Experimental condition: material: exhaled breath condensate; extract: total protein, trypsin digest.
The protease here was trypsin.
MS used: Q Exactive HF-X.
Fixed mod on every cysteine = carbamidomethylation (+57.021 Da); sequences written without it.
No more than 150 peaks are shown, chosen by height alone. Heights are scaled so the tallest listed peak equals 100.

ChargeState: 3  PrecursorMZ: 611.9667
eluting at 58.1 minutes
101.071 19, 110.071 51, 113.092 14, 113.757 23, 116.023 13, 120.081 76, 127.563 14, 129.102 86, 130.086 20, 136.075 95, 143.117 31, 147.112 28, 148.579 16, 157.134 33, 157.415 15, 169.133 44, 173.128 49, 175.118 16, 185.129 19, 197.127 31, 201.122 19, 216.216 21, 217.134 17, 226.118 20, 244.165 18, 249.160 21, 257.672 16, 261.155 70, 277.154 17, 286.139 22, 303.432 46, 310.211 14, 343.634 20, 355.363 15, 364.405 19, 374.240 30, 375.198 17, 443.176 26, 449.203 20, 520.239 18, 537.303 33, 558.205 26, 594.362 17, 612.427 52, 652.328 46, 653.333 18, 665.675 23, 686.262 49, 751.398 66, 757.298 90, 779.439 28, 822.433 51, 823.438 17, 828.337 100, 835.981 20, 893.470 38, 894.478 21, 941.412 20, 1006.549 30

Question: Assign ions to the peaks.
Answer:
828.337  b8
136.075  immonium Y
757.298  b7
129.102  y1-H2O
261.155  y2
751.398  y6
822.433  y7
686.262  b6
652.328  y5
893.470  y8
537.303  y4
157.134  internal AL-CO
374.240  y3
1006.549  y9
147.112  y1
558.205  b5
443.176  internal PDTE
286.139  internal AVD
894.478  y8 isotope
249.160  internal YI-CO
449.203  internal AVDY
130.086  y1-NH3
941.412  b9
185.129  internal AL
101.071  immonium Q
653.333  y5 isotope
823.438  y7 isotope
277.154  internal YI

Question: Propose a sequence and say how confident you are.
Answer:
  DPDTEQAALAAVDYINK (confidence 99%)

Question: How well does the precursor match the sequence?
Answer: Taking 611.9670 as the calculated m/z, the error equals -0.5 ppm.